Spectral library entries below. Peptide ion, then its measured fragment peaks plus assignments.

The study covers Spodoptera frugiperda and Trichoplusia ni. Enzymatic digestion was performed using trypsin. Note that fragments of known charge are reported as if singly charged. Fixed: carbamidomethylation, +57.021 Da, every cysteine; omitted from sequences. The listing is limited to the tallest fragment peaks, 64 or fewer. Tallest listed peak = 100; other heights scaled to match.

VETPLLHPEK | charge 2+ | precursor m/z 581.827
110.072 Th / 43 [H immonium]
120.081 Th / 17
129.102 Th / 36 [y1-H2O]
130.086 Th / 24 [y1-NH3]
136.076 Th / 41
147.113 Th / 39 [y1]
157.134 Th / 9
169.133 Th / 6
171.113 Th / 8 [internal TP-CO]
175.119 Th / 20
183.113 Th / 9
183.149 Th / 13 [internal PL-CO]
185.092 Th / 7
185.129 Th / 9
187.108 Th / 7
196.145 Th / 8
197.128 Th / 12
199.108 Th / 12 [internal TP]
199.180 Th / 6
201.123 Th / 90 [a2]
211.144 Th / 15 [internal PL]
213.087 Th / 13
214.155 Th / 10
219.116 Th / 6
223.156 Th / 8 [internal LH-CO]
224.139 Th / 6
227.102 Th / 13 [internal PE]
229.118 Th / 100 [b2]
235.121 Th / 11 [internal HP]
251.151 Th / 8 [internal LH]
261.157 Th / 15
279.134 Th / 9
286.139 Th / 7
289.096 Th / 7
304.134 Th / 7
312.192 Th / 6 [internal TPL]
324.228 Th / 11 [internal PLL]
330.165 Th / 7 [b3]
338.207 Th / 7
346.151 Th / 6
364.235 Th / 9 [internal LLH]
373.209 Th / 59 [y3]
392.229 Th / 13
433.293 Th / 17
461.288 Th / 31 [internal PLLH]
473.236 Th / 21
492.257 Th / 19 [y4-H2O]
510.267 Th / 20 [y4]
534.341 Th / 8
544.326 Th / 12
562.336 Th / 8
603.312 Th / 6
623.351 Th / 17 [y5]
633.263 Th / 6
732.345 Th / 20
736.438 Th / 14 [y6]
801.352 Th / 10
819.364 Th / 11
831.422 Th / 13
833.489 Th / 76 [y7]
914.458 Th / 8
916.526 Th / 7 [y8-H2O]
934.540 Th / 19 [y8]
987.489 Th / 7
ID confidence: almost certain

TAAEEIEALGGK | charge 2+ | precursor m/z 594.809
110.072 Th / 42
115.087 Th / 8
120.081 Th / 75
129.102 Th / 47 [y1-H2O]
130.086 Th / 23 [y1-NH3]
131.118 Th / 10
136.076 Th / 40
143.118 Th / 14
145.097 Th / 100 [a2]
147.113 Th / 35 [y1]
155.082 Th / 10 [b2-H2O]
159.076 Th / 9
171.113 Th / 15
173.092 Th / 99 [b2]
173.128 Th / 9
175.119 Th / 27
183.056 Th / 11
186.124 Th / 7 [y2-H2O]
187.071 Th / 7
197.129 Th / 9
199.108 Th / 10
199.181 Th / 31
201.087 Th / 27
201.123 Th / 11
203.118 Th / 36
204.136 Th / 13 [y2]
213.087 Th / 14
215.139 Th / 7
217.118 Th / 8
226.118 Th / 7 [b3-H2O]
227.175 Th / 10
233.165 Th / 17
235.106 Th / 8
242.150 Th / 10 [internal ALG]
244.129 Th / 16 [b3]
251.121 Th / 22
261.156 Th / 45 [y3]
279.117 Th / 8
310.175 Th / 11
314.169 Th / 12 [internal IEA]
330.129 Th / 10 [internal AEE]
341.219 Th / 13
354.163 Th / 11
372.180 Th / 8
374.240 Th / 22 [y4]
419.226 Th / 10
443.213 Th / 8 [internal AEEI]
445.278 Th / 23 [y5]
534.247 Th / 12
574.321 Th / 18 [y6]
642.310 Th / 7
643.295 Th / 8
648.320 Th / 10
687.404 Th / 19 [y7]
743.363 Th / 12
795.391 Th / 55
816.446 Th / 22 [y8]
898.464 Th / 11
908.476 Th / 18
929.425 Th / 28
945.490 Th / 17 [y9]
962.438 Th / 12
1016.526 Th / 21 [y10]
1076.496 Th / 17
ID confidence: almost certain

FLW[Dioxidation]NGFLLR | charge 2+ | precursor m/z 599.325
110.071 Th / 9
114.091 Th / 10
120.081 Th / 100 [F immonium]
129.102 Th / 5
130.086 Th / 2
131.118 Th / 3
136.076 Th / 4
141.102 Th / 3
142.086 Th / 4
146.060 Th / 3
147.113 Th / 3
158.092 Th / 4 [y1-NH3]
163.086 Th / 2
174.055 Th / 15
175.119 Th / 30 [y1]
183.055 Th / 14
183.149 Th / 5
191.081 Th / 2
199.180 Th / 2 [internal LL-CO]
202.049 Th / 5
211.144 Th / 2
226.082 Th / 4
227.174 Th / 2 [internal LL]
233.164 Th / 46 [a2]
238.118 Th / 2
244.092 Th / 4
256.129 Th / 18
261.159 Th / 9 [b2]
271.175 Th / 5 [y2-NH3]
288.203 Th / 9 [y2]
319.139 Th / 4 [internal NGF]
332.162 Th / 2 [internal LW[Dioxidation]]
344.134 Th / 2
357.177 Th / 3
359.239 Th / 6
367.160 Th / 9
368.145 Th / 5
373.114 Th / 2
384.259 Th / 2 [y3-NH3]
385.171 Th / 7
390.138 Th / 2 [internal W[Dioxidation]NG]
401.286 Th / 8 [y3]
492.186 Th / 3
520.181 Th / 2
541.287 Th / 25
548.356 Th / 5 [y4]
605.375 Th / 17 [y5]
633.267 Th / 2 [b5-NH3]
645.345 Th / 3
702.369 Th / 25
706.419 Th / 2
719.418 Th / 27 [y6]
725.331 Th / 3
815.451 Th / 12
819.506 Th / 3
903.431 Th / 2
909.493 Th / 4
920.459 Th / 27 [y7-NH3]
937.487 Th / 40 [y7]
944.500 Th / 3
948.457 Th / 2
956.567 Th / 3
1033.536 Th / 2 [y8-NH3]
1050.573 Th / 10 [y8]
ID confidence: highly likely